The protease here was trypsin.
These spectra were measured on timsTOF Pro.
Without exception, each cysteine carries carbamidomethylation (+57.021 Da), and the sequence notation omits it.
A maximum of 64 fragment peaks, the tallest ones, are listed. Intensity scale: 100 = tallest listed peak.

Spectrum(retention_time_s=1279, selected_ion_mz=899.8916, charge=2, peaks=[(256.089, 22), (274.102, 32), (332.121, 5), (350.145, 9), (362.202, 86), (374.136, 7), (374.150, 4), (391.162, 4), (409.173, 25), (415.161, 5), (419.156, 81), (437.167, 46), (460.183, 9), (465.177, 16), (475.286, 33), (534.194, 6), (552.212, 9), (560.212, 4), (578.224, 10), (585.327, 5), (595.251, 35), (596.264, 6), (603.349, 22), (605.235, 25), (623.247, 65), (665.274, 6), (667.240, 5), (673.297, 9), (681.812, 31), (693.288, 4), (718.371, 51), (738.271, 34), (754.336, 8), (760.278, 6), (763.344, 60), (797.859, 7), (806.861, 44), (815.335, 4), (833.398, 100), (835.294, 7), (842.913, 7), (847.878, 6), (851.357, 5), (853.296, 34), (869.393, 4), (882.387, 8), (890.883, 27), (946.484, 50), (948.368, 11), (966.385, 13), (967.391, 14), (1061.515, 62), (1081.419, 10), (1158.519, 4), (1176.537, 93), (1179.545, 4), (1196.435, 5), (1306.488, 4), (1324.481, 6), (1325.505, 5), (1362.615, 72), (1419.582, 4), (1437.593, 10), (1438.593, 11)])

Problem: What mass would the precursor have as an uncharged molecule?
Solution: 1797.769 Da; that is (m/z − 1.00728) times 2.

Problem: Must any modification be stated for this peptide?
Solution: No, there is none to report.

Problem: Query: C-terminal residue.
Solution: K = lysine.

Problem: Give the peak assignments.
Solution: {"b_3-H2O+": 256.09, "b_3+": 274.10, "y_3+": 362.20, "a_4+": 409.17, "b_4-H2O+": 419.16, "b_4+": 437.17, "internal-YWD": 465.18, "y_4+": 475.29, "internal-SYWD": 552.21, "y_5-H2O+": 585.33, "a_5+": 595.25, "y_5+": 603.35, "b_5-H2O+": 605.24, "b_5+": 623.25, "y_11-NH3++": 673.30, "y_11++": 681.81, "y_6+": 718.37, "b_6+": 738.27, "y_12-H2O++": 754.34, "y_12++": 763.34, "y_13-H2O++": 797.86, "y_13++": 806.86, "y_7+": 833.40, "b_7-H2O+": 835.29, "b_7+": 853.30, "prec-H2O++": 890.88, "y_8+": 946.48, "b_8-H2O+": 948.37, "b_8+": 966.39, "b_8+ isotope": 967.39, "y_9+": 1061.52, "b_9+": 1081.42, "y_10-H2O+": 1158.52, "y_10+": 1176.54, "b_10+": 1196.44, "b_11-H2O+": 1306.49, "b_11+": 1324.48, "y_11+": 1362.62, "b_12-H2O+": 1419.58, "b_12+": 1437.59, "b_12+ isotope": 1438.59}

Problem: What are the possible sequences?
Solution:
- DASYWDDLDDQISQK: confident

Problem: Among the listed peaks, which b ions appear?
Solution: b3, b4, b5, b6, b7, b8, b9, b10, b11 and b12.

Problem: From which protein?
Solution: Lysophospholipase (DAPK24_012490, A0AAV5R1Z9, Pichia kluyveri), residues 199 to 213.